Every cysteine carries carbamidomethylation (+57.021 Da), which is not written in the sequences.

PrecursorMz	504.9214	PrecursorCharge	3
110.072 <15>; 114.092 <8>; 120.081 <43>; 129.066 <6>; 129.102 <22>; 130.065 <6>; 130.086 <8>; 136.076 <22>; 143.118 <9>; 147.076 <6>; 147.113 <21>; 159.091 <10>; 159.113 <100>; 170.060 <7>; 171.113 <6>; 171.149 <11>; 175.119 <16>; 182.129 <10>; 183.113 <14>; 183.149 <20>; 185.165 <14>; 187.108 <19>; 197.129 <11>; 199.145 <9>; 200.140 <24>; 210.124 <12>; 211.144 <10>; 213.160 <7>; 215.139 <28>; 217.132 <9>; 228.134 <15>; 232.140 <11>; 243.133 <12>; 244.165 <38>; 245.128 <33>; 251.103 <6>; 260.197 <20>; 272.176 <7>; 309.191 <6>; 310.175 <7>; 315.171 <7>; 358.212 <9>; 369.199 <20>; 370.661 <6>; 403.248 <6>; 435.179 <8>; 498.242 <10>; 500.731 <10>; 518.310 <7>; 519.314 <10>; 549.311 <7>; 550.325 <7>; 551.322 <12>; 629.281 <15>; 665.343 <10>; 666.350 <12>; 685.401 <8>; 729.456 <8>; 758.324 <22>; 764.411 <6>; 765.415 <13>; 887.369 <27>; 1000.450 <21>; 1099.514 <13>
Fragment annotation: y1+ = 175.119, y2+ = 232.140, y3+ = 369.199, y4+ = 498.242, y5+ = 629.281, y6+ = 758.324, y7+ = 887.369, y8+ = 1000.450, y8++ = 500.731, y9+ = 1099.514, b2+ = 187.108, y6-H2O++ = 370.661, y7-H2O++ = 435.179, a2+ = 159.113, imm. H = 110.072
Hits:
  SVQVVLEEMEHGR [99%]
Molecular formula: C63H105N19O22S; Monoisotopic mass: 1511.7402 Da; Mass error: +1.4 ppm; Share of listed intensity explained: 33%; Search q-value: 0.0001; Species: Caenorhabditis elegans

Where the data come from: Species in the dataset: Caenorhabditis elegans and Homo sapiens. The study examines how metazoan cells clear proteins made by stop codon readthrough into the 3′UTR, involving the BAG6 chaperone complex and the ribosome collision sensor GCN1. Proteomics covers affinity pull-downs (GFP-Trap interactome and mRNA pull-down of a YFP reporter) from C. elegans and samples from human HEK293 cells. The peptides result from digestion with trypsin. Data were collected with HCD fragmentation on Q Exactive HF.